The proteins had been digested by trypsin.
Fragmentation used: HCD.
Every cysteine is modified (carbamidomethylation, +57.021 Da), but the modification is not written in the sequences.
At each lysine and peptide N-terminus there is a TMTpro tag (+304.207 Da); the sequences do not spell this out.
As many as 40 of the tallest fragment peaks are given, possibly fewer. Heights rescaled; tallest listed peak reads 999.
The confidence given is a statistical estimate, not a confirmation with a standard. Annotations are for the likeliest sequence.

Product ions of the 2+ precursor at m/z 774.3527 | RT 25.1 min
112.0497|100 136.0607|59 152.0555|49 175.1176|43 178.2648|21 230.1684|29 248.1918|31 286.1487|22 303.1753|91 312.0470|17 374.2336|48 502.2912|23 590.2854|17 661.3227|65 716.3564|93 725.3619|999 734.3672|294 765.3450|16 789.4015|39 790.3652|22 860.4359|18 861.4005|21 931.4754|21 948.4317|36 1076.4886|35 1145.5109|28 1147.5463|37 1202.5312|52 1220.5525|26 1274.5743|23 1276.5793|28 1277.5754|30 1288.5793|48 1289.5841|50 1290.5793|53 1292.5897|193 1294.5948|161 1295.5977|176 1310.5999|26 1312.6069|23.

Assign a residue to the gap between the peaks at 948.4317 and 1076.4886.
They sit 128.0569 apart, and that matches glutamine (Q) (residue mass 128.0586).

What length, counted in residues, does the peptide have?
A total of 11 residues.

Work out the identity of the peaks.
| m/z | ion |
|---|---|
| 175.1176 | y_1 |
| 303.1753 | y_2 |
| 590.2854 | y_5 |
| 661.3227 | y_6 |
| 790.3652 | y_7 |
| 861.4005 | y_8 |
| 948.4317 | y_9 |
| 1076.4886 | y_10 |
| 286.1487 | y_2-NH3 |
| 502.2912 | b_2-H3PO4 |
| 789.4015 | b_5-H3PO4 |
| 860.4359 | b_6-H3PO4 |
| 931.4754 | b_7-H3PO4 |
| 1147.5463 | b_9-H3PO4 |
| 725.3619 | p-H3PO4²⁺ |
| 765.3450 | p-H2O²⁺ |

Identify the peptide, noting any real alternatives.
S(ph)QSAEAASEQR [near certain]

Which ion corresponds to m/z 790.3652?
The peak at m/z 790.3652 is y_7: the last 7 residues (EAASEQR), charge 1+.

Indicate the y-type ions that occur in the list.
y1, y2, y5, y6, y7, y8, y9 and y10.